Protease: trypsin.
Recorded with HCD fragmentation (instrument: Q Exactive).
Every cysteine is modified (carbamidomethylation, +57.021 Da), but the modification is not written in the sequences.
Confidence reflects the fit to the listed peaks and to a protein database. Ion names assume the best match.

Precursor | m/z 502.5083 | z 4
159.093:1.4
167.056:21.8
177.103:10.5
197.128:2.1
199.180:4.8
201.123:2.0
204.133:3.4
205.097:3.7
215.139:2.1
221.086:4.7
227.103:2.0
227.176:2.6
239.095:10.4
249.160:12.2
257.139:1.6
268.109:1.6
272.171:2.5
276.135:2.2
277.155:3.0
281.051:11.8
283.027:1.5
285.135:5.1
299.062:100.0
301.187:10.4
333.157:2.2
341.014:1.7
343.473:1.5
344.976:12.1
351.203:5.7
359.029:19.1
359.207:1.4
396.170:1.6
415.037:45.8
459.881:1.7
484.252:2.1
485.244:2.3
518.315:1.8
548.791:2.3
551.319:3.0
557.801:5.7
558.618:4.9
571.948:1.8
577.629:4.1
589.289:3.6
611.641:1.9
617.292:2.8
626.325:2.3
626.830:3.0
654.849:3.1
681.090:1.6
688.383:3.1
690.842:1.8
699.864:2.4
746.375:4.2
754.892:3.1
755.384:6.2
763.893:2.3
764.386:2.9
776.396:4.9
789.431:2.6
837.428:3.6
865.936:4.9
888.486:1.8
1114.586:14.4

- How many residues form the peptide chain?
  A total of 17 residues.

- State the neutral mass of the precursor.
  2006.004 Da, which is the difference m/z − 1.00728 multiplied by 4.

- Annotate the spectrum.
  204.133 = y2 | 351.203 = y3 | 551.319 = y5 | 688.383 = y6 | 789.431 = y7 | 888.486 = y8 | 1114.586 = y10 | 557.801 = y10^2 | 626.325 = y11^2 | 699.864 = y12^2 | 763.893 = y13^2 | 837.428 = y14^2 | 558.618 = y14^3 | 865.936 = y15^2 | 577.629 = y15^3 | 277.155 = b2 | 548.791 = y10-18^2 | 754.892 = y13-18^2 | 755.384 = y13-17^2 | 249.160 = a2 | 333.157 = int. GFQ | 626.830 = y11^2 isotope

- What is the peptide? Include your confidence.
  IYGFQFHPEVTHTVFGK (confidence 0.99)

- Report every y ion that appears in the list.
  y2, y3, y5, y6, y7, y8, y10, y11, y12, y13, y14 and y15.

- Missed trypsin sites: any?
  Zero missed sites.

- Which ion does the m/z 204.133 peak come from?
  The annotation at m/z 204.133 is y2, which stands for the last 2 residues (GK), charge 1+.

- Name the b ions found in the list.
  b2.